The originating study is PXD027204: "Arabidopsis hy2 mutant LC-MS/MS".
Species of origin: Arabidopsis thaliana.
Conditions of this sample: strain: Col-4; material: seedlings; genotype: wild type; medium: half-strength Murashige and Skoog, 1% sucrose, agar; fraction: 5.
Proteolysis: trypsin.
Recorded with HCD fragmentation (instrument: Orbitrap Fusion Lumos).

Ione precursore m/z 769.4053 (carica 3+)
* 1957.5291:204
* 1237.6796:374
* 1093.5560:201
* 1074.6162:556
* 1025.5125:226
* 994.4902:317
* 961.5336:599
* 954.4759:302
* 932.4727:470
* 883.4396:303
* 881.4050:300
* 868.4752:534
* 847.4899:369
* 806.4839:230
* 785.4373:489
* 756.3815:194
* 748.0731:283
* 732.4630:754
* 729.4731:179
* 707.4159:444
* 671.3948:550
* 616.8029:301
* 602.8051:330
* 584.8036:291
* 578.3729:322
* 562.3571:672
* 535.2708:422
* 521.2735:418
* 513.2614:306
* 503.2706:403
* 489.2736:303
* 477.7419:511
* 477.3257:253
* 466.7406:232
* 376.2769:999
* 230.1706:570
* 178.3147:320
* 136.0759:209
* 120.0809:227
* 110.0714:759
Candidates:
1. (tmt)-GIGVDNM(ox)HYLNDGLWK(tmt) (almost certain)
Formula: C98[13C]8H162N24[15N]2O29S; Theoretical neutral mass: 2305.1931 Da; Bond coverage: 10 of 15; Measured neutral mass: 2305.194 Da
Fragment matches: 110.0714 is imm. H | 136.0759 is imm. Y | 230.1706 is whole tag | 376.2769 is y1 | 535.2708 is b8++ | 562.3571 is y2 | 616.8029 is b9++ | 671.3948 is b5 | 732.4630 is y4 | 748.0731 is parent-CH4SO+++ | 785.4373 is b6 | 847.4899 is y5 | 868.4752 is b7-CH4SO | 932.4727 is b7 | 961.5336 is y6 | 1074.6162 is y7 | 1237.6796 is y8